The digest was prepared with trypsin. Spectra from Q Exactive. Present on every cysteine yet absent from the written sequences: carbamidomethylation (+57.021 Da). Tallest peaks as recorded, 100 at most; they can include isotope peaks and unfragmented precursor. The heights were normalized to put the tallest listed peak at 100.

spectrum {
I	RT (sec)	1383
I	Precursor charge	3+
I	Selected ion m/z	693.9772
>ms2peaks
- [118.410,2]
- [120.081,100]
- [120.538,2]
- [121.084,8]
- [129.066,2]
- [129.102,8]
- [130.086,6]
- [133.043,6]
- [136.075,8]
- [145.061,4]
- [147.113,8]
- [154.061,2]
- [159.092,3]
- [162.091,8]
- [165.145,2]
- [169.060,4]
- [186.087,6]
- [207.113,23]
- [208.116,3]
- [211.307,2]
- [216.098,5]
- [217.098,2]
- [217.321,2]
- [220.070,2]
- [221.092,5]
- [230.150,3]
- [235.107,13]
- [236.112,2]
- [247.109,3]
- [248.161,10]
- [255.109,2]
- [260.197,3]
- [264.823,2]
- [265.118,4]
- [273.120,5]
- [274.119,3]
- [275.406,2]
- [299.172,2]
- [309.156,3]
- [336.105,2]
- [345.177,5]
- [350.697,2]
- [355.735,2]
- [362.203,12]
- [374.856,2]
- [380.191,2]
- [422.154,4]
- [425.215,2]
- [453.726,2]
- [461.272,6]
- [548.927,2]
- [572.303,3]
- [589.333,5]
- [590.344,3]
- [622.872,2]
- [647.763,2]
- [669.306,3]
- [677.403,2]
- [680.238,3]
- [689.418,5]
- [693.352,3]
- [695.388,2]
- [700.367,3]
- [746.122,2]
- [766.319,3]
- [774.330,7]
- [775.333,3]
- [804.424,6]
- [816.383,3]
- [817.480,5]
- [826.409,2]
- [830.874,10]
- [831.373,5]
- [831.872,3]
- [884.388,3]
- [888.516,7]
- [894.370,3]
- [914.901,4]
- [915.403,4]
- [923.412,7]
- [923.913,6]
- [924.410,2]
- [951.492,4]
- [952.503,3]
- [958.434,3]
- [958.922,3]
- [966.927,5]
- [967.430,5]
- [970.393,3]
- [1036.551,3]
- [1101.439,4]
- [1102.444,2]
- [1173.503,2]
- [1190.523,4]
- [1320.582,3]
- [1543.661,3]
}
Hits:
* FSGQLNNEGCFSQQVNTK with a sodium ion in place of a proton (+21.982 Da); the site is not settled 0.90
Explained peaks:
120.081 immonium F
121.084 immonium F isotope
129.102 y1-H2O
130.086 y1-NH3
133.043 immonium C(cam)
145.061 internal-SG
147.113 y1
186.087 internal-GQ
207.113 a2
208.116 a2 isotope
216.098 internal-SQ
217.098 b2-H2O
230.150 y2-H2O
235.107 b2
236.112 b2 isotope
248.161 y2
255.109 internal-SGQ-H2O
273.120 internal-SGQ
274.119 b3-H2O
299.172 internal-GQL
345.177 y3-NH3
362.203 y3
461.272 y4
572.303 y5-NH3
589.333 y5
700.367 y6-NH3
774.330 y13 2+
804.424 y7
830.874 y14 2+
831.373 y14 2+ isotope
831.872 y14 2+ 2nd isotope
894.370 b8-H2O
914.901 y16-NH3 2+
915.403 y16-NH3 2+ isotope
923.412 y16 2+
923.913 y16 2+ isotope
924.410 y16 2+ 2nd isotope
951.492 y8
952.503 y8 isotope
966.927 y17 2+
967.430 y17 2+ isotope